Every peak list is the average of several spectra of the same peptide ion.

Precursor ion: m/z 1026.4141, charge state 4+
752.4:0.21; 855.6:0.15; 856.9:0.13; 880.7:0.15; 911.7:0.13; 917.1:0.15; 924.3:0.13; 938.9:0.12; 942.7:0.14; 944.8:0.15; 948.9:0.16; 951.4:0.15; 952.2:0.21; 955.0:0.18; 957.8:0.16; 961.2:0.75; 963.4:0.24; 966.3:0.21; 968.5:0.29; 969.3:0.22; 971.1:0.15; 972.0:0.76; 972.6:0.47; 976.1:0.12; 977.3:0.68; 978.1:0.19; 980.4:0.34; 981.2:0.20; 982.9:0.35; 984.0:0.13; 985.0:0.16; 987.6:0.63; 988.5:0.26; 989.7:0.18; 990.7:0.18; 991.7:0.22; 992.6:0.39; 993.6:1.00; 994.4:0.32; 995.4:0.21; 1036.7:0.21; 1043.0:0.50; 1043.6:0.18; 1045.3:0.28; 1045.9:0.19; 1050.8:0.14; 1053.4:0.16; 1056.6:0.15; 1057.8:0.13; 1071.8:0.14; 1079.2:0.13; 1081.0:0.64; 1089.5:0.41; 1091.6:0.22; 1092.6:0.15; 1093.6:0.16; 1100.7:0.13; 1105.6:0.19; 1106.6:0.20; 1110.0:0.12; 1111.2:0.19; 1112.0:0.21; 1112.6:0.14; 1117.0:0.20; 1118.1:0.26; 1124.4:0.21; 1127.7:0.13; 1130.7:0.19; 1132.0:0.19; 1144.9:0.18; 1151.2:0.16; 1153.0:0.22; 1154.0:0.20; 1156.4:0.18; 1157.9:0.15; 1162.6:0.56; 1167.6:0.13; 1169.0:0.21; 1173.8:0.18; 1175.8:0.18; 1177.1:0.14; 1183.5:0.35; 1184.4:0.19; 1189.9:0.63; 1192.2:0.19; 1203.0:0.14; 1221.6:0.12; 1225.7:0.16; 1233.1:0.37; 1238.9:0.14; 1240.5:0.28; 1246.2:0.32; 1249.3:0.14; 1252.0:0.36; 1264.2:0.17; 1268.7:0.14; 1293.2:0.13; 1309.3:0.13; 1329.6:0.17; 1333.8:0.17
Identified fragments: y18 2+ (1081.0) | y19 2+ (1162.6) | y31 3+ (1233.1) | y32 3+ (1252.0) | b7 (752.4) | b10 (1053.4) | b12 (1329.6) | b17 2+ (972.0) | b19 2+ (1043.0) | b20 2+ (1091.6)
Hits: {"(+42.01)-GSYGMDVDDAYLHQGQYAAPYDNQY(+79.97)QQDDDTPSPR": "low", "(+42.01)-GSYGMDVDDAYLHQGQYAAPY(+79.97)DNQYQQDDDTPSPR": "very low", "(+42.01)-GSYGMDVDDAYLHQGQYAAPYDNQYQQDDDT(+79.97)PSPR": "very low", "(+42.01)-GSYGMDVDDAYLHQGQYAAPYDNQYQQDDDTPS(+79.97)PR": "very low"}
The peaks do not settle the modification site.

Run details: The sample derives from Plasmodium falciparum. The data were collected using CID fragmentation. The fragment scans are low resolution (about ±0.5 m/z).